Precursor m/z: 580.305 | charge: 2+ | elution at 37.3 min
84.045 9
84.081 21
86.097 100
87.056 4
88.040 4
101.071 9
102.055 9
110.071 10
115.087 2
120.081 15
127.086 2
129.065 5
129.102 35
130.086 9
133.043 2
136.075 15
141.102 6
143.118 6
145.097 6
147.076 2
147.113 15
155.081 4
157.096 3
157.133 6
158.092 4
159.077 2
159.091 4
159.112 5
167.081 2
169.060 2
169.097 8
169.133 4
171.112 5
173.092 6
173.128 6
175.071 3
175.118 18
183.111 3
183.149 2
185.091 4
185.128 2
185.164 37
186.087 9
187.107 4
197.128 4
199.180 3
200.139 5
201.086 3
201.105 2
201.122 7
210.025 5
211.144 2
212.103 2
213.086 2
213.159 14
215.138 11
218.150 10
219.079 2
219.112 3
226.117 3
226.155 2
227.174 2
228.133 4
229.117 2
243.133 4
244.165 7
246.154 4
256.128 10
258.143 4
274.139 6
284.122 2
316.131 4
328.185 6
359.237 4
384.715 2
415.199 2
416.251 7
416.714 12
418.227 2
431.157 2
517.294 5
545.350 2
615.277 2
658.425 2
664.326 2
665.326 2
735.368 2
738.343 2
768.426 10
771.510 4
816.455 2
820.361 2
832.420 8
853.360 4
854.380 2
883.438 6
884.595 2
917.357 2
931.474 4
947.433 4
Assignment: VLDPAM(ox)VAEAK
ID confidence: secure, 99%
Modified residues: oxidation on M6
Elemental formula: C50H86N12O17S
Monoisotopic mass: 1158.5955 Da
Intensity explained: 51%
Protein: MIF4G domain-containing protein (PANT1444_LOCUS5558, A0A7S0HFH4)
Location: 319-329
Neutral mass: 1158.595 Da
Marked peaks: imm(E-H2O) = 84.045, imm(K-NH3) = 84.081, imm(L/I) = 86.097, imm(D) = 88.040, imm(E) = 102.055, y1-H2O = 129.102, y1-NH3 = 130.086, y1 = 147.113, a2 = 185.164, y2-H2O = 200.139, y2-NH3 = 201.122, b2 = 213.159, y2 = 218.150, DPA internal = 284.122, PAM(ox) internal = 316.131, b3 = 328.185, y8-CH4SO 2+ = 384.715, PAM(ox)V internal = 415.199, y8 2+ = 416.714, y4 = 418.227, DPAM(ox) internal = 431.157, y5 = 517.294, PAM(ox)VAE internal = 615.277, y6 = 664.326, y7 = 735.368, y8-CH4SO = 768.426, y8 = 832.420

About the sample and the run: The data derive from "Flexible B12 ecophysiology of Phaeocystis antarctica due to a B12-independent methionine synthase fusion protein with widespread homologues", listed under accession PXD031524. Species: Phaeocystis antarctica. The digestion used trypsin. Analysis was carried out on Q Exactive.